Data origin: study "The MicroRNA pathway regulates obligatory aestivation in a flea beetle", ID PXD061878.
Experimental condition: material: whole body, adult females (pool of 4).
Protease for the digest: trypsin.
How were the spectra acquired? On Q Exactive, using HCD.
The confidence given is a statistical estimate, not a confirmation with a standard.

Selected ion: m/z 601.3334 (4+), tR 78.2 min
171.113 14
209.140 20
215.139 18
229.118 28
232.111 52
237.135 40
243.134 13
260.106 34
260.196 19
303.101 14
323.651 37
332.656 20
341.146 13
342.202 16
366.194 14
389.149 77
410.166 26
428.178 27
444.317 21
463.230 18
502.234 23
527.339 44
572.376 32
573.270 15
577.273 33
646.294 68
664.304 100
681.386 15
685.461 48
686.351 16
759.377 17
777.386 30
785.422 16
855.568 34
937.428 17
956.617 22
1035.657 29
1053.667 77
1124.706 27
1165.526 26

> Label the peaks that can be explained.
171.113 [int. GL]; 209.140 [a2]; 215.139 [int. EI-CO]; 229.118 [int. VE]; 232.111 [int. C(cam)V-CO]; 237.135 [b2]; 243.134 [int. EI]; 260.106 [int. C(cam)V]; 260.196 [y2]; 323.651 [b6-H2O++]; 332.656 [b6++]; 341.146 [int. PEN]; 342.202 [int. VEI]; 389.149 [int. C(cam)VE]; 428.178 [int. PENS]; 444.317 [y4]; 463.230 [b4]; 502.234 [int. IC(cam)VE]; 527.339 [y10++]; 572.376 [y5]; 577.273 [b5]; 646.294 [b6-H2O]; 664.304 [b6]; 685.461 [y6]; 759.377 [b7-H2O]; 777.386 [b7]; 855.568 [y8]; 937.428 [b8]; 956.617 [y9]; 1035.657 [y10-H2O]; 1053.667 [y10]; 1124.706 [y11]; 1165.526 [b10]

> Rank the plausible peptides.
{"HVPENSIC(cam)VEIAPTGLLQAILK": "99%"}

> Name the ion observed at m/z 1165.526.
What appears at m/z 1165.526 is b10, namely the first 10 residues (HVPENSICVE), charge 1+.

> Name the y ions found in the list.
y2, y4, y5, y6, y8, y9, y10 and y11.

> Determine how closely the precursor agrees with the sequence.
Theory gives m/z 601.3333; the error is then +0.2 ppm.

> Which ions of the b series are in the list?
b2, b4, b5, b6, b7, b8 and b10.